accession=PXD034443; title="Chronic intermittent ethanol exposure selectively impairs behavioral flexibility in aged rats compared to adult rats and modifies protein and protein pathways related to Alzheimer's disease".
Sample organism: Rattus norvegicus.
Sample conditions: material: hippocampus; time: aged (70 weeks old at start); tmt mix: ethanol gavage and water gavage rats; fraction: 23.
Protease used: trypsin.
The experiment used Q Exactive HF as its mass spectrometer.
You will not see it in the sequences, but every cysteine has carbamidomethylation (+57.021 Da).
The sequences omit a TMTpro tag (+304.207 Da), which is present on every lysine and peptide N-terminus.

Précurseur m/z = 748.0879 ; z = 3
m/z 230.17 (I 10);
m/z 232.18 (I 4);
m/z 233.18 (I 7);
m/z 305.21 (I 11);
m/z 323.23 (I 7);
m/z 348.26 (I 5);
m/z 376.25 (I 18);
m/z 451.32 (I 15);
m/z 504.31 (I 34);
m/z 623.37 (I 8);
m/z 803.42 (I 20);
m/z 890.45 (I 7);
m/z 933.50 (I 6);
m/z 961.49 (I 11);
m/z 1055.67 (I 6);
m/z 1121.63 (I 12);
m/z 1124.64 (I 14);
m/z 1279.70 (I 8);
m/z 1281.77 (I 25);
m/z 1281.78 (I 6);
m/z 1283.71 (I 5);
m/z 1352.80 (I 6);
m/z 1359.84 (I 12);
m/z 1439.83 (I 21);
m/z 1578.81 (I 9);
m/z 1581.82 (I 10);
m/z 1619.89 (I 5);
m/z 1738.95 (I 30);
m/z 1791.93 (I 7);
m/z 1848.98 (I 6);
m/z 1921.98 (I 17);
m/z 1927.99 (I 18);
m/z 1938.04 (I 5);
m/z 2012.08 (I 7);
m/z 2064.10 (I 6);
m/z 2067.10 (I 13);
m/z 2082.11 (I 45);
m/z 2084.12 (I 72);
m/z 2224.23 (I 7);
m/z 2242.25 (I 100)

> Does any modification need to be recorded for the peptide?
Yes - deamidation on N12.

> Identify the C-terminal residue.
K, that is, lysine.

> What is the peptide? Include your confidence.
AQPSDSAPEKGN[Deamidated]K 0.95

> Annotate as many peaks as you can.
305.21 -> cleaved tag | 348.26 -> a1 | 376.25 -> b1 | 451.32 -> y1 | 504.31 -> b2 | 623.37 -> y3 | 803.42 -> b5 | 890.45 -> b6 | 933.50 -> a7 | 961.49 -> b7 | 1055.67 -> y4 | 1121.63 -> prec^2+ | 1281.77 -> y6 | 1352.80 -> y7 | 1439.83 -> y8 | 1619.89 -> b10 | 1738.95 -> y11 | 1791.93 -> b12 | 1848.98 -> y12-18 | 2242.25 -> prec

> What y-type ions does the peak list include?
y1, y3, y4, y6, y7, y8 and y11.

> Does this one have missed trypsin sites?
1: after K10.

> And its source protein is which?
Myc box-dependent-interacting protein 1 (Bin1, O08839), residues 283 to 295.